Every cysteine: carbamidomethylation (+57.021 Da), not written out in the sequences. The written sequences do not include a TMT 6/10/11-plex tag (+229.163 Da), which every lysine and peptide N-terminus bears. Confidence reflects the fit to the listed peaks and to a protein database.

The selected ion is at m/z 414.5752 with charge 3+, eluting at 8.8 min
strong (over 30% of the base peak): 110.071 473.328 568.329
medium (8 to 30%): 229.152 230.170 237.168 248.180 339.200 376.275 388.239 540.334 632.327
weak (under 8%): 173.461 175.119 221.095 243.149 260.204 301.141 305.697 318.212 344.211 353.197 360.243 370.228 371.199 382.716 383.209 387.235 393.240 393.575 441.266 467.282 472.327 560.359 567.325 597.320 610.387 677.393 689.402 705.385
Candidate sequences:
#1 GTPM[Oxidation]HPK (98%)
Mods: oxidation on M4
Molecular formula: C49[13C]8H94N12[15N]2O14S
Monoisotopic mass: 1240.7004 Da
Explained intensity: 77%
Backbone bonds with an ion: 4 of 6
Taxon: Homo sapiens
Precursor neutral mass: 1240.704 Da
Assignments:
ion	m/z
y(2)	473.328
immonium H	110.071
b(4)-CH4SO	568.329
b(2)	388.239
y(1)	376.275
whole tag	230.170
b(4)	632.327
y(2)(2+)	237.168
parent-CH4SO(3+) iso1	393.575
parent-CH4SO(3+)	393.240
y(3)(2+)	305.697
b(2)-H2O	370.228
b(5)-CH4SO	705.385
a(2)	360.243
y(3)	610.387
b(3)-H2O	467.282

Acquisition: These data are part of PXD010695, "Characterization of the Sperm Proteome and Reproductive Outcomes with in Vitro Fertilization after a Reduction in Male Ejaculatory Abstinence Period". The origin of the sample is Homo sapiens. Protease for the digest: trypsin. MS/MS on Orbitrap Fusion, fragmentation by HCD.